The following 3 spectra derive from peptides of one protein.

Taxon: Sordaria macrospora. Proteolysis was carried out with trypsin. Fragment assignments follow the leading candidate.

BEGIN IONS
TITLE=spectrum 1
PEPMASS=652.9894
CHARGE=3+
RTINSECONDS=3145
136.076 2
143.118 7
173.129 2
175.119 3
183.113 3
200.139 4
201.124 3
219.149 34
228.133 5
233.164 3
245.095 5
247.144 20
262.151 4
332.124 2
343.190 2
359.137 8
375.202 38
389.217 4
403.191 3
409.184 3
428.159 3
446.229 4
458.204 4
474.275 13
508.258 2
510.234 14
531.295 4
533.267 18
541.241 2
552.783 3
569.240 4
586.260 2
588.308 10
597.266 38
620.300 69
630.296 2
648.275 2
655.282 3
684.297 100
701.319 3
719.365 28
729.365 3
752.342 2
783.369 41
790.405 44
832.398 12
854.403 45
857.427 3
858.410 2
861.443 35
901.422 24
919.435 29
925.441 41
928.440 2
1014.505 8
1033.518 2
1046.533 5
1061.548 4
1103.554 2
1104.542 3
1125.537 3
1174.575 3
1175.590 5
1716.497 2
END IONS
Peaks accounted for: 175.119 is y1 +R | 262.151 is y2 +S | 409.184 is y3 +M(+15.99) | 510.234 is y4 +T | 597.266 is y5 +S | 684.297 is y6 +S | 783.369 is y7 +V | 854.403 is y8 +A | 925.441 is y9 +A | 247.144 is b2 +FV | 375.202 is b3 +Q | 474.275 is b4 +V | 531.295 is b5 +G | 588.308 is b6 +G | 832.398 is b8 +PM(+15.99) | 919.435 is b9 +S | 1103.554 is b11 +LA | 1174.575 is b12 +A | 533.267 is y5-CH4SO | 620.300 is y6-CH4SO | 719.365 is y7-CH4SO | 790.405 is y8-CH4SO | 861.443 is y9-CH4SO | 901.422 is b9-H2O | 1014.505 is b10-H2O | 219.149 is a2 | 173.129 is internal SL-CO | 183.113 is internal SL-H2O | 200.139 is internal VQ-CO | 201.124 is internal SL | 228.133 is internal VQ | 245.095 is internal PM(+15.99) | 332.124 is internal PM(+15.99)S | 359.137 is internal GGPM(+15.99)
Possible peptides:
1. FVQVGGPM(+15.99)SLAAVSSTM(+15.99)SR [0.99]

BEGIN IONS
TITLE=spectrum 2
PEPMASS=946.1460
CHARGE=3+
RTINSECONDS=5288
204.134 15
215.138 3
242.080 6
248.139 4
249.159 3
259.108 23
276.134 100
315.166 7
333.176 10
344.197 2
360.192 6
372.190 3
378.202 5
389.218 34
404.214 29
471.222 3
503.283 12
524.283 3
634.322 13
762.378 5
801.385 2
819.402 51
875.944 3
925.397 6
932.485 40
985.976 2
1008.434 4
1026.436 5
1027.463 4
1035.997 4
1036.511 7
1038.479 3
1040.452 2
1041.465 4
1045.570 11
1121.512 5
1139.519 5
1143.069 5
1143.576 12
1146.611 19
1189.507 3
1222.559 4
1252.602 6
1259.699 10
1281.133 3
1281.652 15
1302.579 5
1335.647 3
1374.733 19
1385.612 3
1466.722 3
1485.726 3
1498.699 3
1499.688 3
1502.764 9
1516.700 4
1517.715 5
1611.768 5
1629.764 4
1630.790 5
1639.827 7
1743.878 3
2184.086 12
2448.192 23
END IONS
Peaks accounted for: 204.134 is y2 +GK | 333.176 is y3 +E | 404.214 is y4 +A | 503.283 is y5 +V | 634.322 is y6 +M | 762.378 is y7 +Q | 819.402 is y8 +G | 932.485 is y9 +L | 1045.570 is y10 +I | 1146.611 is y11 +T | 1259.699 is y12 +L | 1374.733 is y13 +D | 1502.764 is y14 +Q | 1639.827 is y15 +H | 1035.997 is y19²⁺ | 2184.086 is y20 +L | 1143.069 is y21²⁺ +T | 2448.192 is y22 +Y | 1281.133 is y23²⁺ +L | 276.134 is b2 +FQ | 389.218 is b3 +L | 315.166 is y3-H2O | 801.385 is y8-H2O | 875.944 is y16-NH3²⁺ | 259.108 is b2-NH3 | 372.190 is b3-NH3 | 248.139 is a2 | 215.138 is internal TL | 360.192 is internal LYT-H2O | 378.202 is internal LYT | 1143.576 is y21²⁺+i
Possible peptides:
1. FQLYTLTSDQHQDLTILGQMVAEGK [0.99]

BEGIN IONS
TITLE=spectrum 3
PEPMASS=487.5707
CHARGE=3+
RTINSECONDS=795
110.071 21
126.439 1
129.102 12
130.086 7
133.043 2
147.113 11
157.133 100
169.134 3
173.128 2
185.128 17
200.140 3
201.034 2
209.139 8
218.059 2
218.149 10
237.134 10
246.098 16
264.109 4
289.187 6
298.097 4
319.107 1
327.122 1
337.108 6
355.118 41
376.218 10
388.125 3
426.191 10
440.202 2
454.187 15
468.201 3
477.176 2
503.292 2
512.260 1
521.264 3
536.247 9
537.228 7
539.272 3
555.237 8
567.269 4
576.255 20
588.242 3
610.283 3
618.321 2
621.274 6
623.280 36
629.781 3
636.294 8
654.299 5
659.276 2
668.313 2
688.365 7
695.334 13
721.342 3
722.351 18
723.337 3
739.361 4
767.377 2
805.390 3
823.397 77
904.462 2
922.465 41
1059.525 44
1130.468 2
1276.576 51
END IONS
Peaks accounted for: 147.113 is y1 +K | 218.149 is y2 +A | 289.187 is y3 +A | 376.218 is y4 +S | 536.247 is y5 +C(+57.02) | 623.280 is y6 +S | 722.351 is y7 +V | 823.397 is y8 +T | 922.465 is y9 +V | 1059.525 is y10 +H | 610.283 is y11²⁺ +C(+57.02) | 1276.576 is y12 +G | 695.334 is y13²⁺ +L | 185.128 is b2 +AL | 739.361 is b7 | 129.102 is y1-H2O | 130.086 is y1-NH3 | 200.140 is y2-H2O | 805.390 is y8-H2O | 904.462 is y9-H2O | 521.264 is y10-H2O²⁺ | 629.781 is y12-H2O²⁺ | 721.342 is b7-H2O | 157.133 is a2 | 209.139 is internal HV-CO | 218.059 is internal GC(+57.02) | 237.134 is internal HV | 298.097 is internal C(+57.02)H | 319.107 is internal C(+57.02)SA | 355.118 is internal GC(+57.02)H | 454.187 is internal GC(+57.02)HV | 468.201 is internal LGC(+57.02)H | 110.071 is imm. H | 133.043 is imm. C(cam)
Possible peptides:
1. ALGC(+57.02)HVTVSC(+57.02)SAAK [0.99]

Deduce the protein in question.
Enoyl reductase (ER) domain-containing protein (SMACR_05628, A0A8S8ZIR0).

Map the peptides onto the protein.
ALGCHVTVSCSAAK (181-194), FVQVGGPMSLAAVSSTMSR (252-270), FQLYTLTSDQHQDLTILGQMVAEGK (284-308).

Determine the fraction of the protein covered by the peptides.
Coverage by residue: 58 of 347 (17%).